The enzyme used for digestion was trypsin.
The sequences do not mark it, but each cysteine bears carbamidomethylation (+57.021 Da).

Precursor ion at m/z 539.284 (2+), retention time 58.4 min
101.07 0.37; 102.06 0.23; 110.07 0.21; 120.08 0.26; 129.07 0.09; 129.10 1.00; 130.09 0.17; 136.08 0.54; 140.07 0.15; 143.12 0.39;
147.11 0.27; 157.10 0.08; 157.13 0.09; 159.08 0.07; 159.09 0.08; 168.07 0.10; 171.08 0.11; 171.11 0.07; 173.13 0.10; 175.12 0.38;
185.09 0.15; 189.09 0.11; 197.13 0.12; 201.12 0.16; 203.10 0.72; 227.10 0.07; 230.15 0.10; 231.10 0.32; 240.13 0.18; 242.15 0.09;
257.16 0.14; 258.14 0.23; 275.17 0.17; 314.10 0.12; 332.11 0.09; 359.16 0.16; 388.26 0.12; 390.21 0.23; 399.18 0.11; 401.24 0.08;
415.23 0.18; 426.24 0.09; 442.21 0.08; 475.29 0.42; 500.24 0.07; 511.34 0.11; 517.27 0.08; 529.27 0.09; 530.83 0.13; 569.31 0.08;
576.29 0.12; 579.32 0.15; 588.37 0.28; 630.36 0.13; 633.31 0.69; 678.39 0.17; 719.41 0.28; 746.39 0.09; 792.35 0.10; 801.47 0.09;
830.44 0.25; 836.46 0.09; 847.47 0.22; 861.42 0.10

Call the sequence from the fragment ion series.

The precursor sits at m/z 539.284 with charge 2+, so the neutral mass is 1076.553 Da.

Series: y; read from: C-terminus; start: water plus a proton (19.018):
y1 147.11: +128.09 = K
y2 275.17: +128.06 = Q
y3 388.26: +113.09 = L/I
y4 475.29: +87.03 = S
y5 588.37: +113.08 = L/I
y6 719.41: +131.04 = M
y7 847.47: +128.06 = Q
What is left from the last y ion to MH+: 230.09 = a gap consistent with E + T, or M + V

Starting from a proton (1.007), the b series reads from the N-terminus:
b2 231.10: +230.09 = a gap consistent with E + T, or M + V
b3 359.16: +128.06 = Q

That gives [230.09]QMLSLQK; these steps do not settle the rest. Leu and Ile weigh the same, so both are written L.

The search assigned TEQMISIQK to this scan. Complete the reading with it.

Gap 230.09 -> TE (230.090)
Peptide mass: 1076.554 Da (calculated).

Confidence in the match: 0.99
Ions assigned: 147.11: y(1), 275.17: y(2), 388.26: y(3), 475.29: y(4), 588.37: y(5), 719.41: y(6), 847.47: y(7), 231.10: b(2), 359.16: b(3), 129.10: y(1)-H2O, 130.09: y(1)-NH3, 257.16: y(2)-H2O, 258.14: y(2)-NH3, 830.44: y(7)-NH3, 415.23: y(7)-H2O++, 203.10: a(2), 101.07: immonium Q, 102.06: immonium E